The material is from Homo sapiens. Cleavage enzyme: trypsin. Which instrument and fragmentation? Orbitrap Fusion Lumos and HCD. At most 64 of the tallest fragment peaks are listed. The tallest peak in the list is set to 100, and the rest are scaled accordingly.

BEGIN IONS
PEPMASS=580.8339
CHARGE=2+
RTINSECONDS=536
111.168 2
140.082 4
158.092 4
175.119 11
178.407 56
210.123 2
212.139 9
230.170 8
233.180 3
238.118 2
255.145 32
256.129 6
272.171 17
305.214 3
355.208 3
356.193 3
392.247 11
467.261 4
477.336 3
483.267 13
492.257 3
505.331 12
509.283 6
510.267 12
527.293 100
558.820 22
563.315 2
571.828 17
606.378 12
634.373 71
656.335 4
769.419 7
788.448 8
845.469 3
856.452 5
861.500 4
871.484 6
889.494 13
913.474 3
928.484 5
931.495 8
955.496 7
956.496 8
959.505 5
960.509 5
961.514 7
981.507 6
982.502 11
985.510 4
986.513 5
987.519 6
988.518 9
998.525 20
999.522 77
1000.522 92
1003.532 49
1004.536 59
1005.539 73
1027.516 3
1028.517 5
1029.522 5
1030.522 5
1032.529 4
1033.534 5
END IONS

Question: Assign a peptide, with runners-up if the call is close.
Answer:
- [TMTpro]-SLEPGTPR | 0.99

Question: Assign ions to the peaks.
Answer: 158.09 -> y1-17, 175.12 -> y1, 238.12 -> internal PGT-18, 255.15 -> y2-17, 256.13 -> internal PGT, 272.17 -> y2, 305.21 -> tag ion, 355.21 -> y3-18, 356.19 -> y3-17, 392.25 -> b1, 477.34 -> a2, 505.33 -> b2, 509.28 -> y5-18, 510.27 -> y5-17, 527.29 -> y5, 571.83 -> precursor-18^2+, 606.38 -> a3, 634.37 -> b3, 656.34 -> y6, 769.42 -> y7, 788.45 -> b5, 861.50 -> a6, 871.48 -> b6-18, 889.49 -> b6

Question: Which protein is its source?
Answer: Galactokinase (GALK1, P51570), residues 98 to 105.

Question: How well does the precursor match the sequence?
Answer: The error is +0.9 ppm, given a calculated m/z of 580.8334.

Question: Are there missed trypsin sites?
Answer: There are none.